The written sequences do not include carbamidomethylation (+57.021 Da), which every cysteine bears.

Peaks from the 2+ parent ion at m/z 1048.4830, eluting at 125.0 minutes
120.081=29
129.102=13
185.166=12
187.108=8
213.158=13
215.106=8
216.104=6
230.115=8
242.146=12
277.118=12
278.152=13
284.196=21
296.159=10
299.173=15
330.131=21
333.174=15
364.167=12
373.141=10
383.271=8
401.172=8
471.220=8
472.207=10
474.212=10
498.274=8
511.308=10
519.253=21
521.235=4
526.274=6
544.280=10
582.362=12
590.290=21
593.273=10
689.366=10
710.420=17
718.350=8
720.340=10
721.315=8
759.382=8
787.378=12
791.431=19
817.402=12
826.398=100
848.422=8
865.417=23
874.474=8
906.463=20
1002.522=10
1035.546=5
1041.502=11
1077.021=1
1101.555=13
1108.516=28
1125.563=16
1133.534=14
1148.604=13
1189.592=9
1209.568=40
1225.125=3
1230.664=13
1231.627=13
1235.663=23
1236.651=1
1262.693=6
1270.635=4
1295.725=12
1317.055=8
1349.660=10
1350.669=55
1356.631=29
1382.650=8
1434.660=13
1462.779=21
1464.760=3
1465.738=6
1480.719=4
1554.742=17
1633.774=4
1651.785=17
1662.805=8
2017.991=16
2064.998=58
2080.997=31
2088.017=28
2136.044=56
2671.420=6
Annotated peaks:
y3 +DAK	333.174
y4 +W	519.253
y5 +A	590.290
y6 +Q	718.350
y7 +F	865.417
y9 +GW	1108.516
y10 +T	1209.568
y11 +F	1356.631
y13 +PT	1554.742
y14 +P	1651.785
y14(2+)	826.398
y1-H2O	129.102
y12-H2O(2+)	720.340
y14-H2O	1633.774
y14-H2O(2+)	817.402
internal PPT	296.159
internal FEPP	471.220
imm. F	120.081
Suggested sequence: [Gln->pyro-Glu]-QGFEPPTFTGWFQAWDAK, near certain, 99%
Theoretical neutral mass: 2094.9476 Da
Share of listed intensity explained: 32%
Bond coverage: 10 of 17
Observed mass: 2094.951 Da
Residues whose order the peaks leave open: Q1-E4, P6-T7, G10-W11, D16-K18

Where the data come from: The sample was prepared from Cyprinus carpio. Sample conditions: material: skin mucus; treatment: non-exposed control; group: non-exposed control. For digestion, trypsin was used. MS used: TripleTOF 5600.